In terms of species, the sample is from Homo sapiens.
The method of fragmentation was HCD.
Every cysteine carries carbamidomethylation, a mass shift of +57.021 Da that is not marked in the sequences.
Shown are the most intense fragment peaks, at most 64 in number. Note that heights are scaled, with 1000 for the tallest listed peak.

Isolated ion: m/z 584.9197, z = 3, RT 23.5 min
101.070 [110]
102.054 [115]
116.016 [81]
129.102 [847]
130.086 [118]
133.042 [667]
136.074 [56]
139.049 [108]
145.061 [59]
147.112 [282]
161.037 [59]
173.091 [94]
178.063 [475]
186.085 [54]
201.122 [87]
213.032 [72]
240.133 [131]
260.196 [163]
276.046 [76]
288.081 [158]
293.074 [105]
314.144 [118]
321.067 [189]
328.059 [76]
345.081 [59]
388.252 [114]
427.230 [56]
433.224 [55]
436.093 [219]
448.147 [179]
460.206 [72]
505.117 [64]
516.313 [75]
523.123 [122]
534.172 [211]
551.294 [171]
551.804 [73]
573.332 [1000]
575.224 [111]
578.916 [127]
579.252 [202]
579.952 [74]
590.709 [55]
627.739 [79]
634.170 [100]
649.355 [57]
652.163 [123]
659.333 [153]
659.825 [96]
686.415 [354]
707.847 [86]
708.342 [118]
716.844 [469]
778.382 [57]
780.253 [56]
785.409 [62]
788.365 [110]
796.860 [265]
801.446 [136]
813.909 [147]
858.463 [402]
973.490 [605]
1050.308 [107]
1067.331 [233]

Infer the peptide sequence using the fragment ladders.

The precursor at m/z 584.9197, charge 3+, has a neutral mass of 1751.737 Da.

y series read C-terminus first; origin at water plus a proton (19.018):
y1 147.112: +128.094 = K
y2 260.196: +113.084 = L/I
y3 388.252: +128.056 = Q
y4 516.313: +128.061 = Q
y5 573.332: +57.019 = G
y6 686.415: +113.083 = L/I
y7 801.446: +115.031 = D
y8 858.463: +57.017 = G
y9 973.490: +115.027 = a mass that would fit D
Intact peptide (MH+) less the final y ion: 779.25 = unidentified residues

b series (read from the N-terminus; start 1.007, a proton):
b2 321.067: +320.060 = a mass that would fit C(+57.02) + C(+57.02)
b3 436.093: +115.026 = D
b4 523.123: +87.030 = S
b5 652.163: +129.040 = E
b6 780.253: +128.090 = K
b? 1067.331: +287.078 = unidentified residues

These singly charged ions give only part of the sequence: [gap 320.060]DSEK[gap 115.027]GDLGQQLK. Leu and Ile weigh the same, so both are written L.

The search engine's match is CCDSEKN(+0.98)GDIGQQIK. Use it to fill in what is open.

320.060: C(+57.02)C(+57.02), 320.061 by calculation
115.027: N(+0.98), 115.027 by calculation
Peptide mass: 1751.745 Da (calculated).

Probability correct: 99%
Interpreted peaks: 147.112 y1 +K; 260.196 y2 +I; 388.252 y3 +Q; 516.313 y4 +Q; 573.332 y5 +G; 686.415 y6 +I; 801.446 y7 +D; 858.463 y8 +G; 973.490 y9 +N(+0.98); 551.294 y10^2+ +K; 659.333 y12^2+ +SE; 716.844 y13^2+ +D; 796.860 y14^2+ +C; 321.067 b2 +CC; 436.093 b3 +D; 523.123 b4 +S; 652.163 b5 +E; 780.253 b6 +K; 448.147 b7^2+ +N(+0.98); 1067.331 b9 +GD; 534.172 b9^2+; 590.709 b10^2+ +I; 129.102 y1-H2O; 130.086 y1-NH3; 707.847 y13-H2O^2+; 505.117 b4-H2O; 1050.308 b9-NH3; 133.042 a1; 293.074 a2; 578.916 parent-H2O^3+; 186.085 int. GQ; 288.081 int. N(+0.98)GD; 314.144 int. GQQ; 427.230 int. IGQQ; 101.070 imm. Q; 102.054 imm. E; 579.252 parent-H2O^3+ M+1; 708.342 y13-H2O^2+ M+1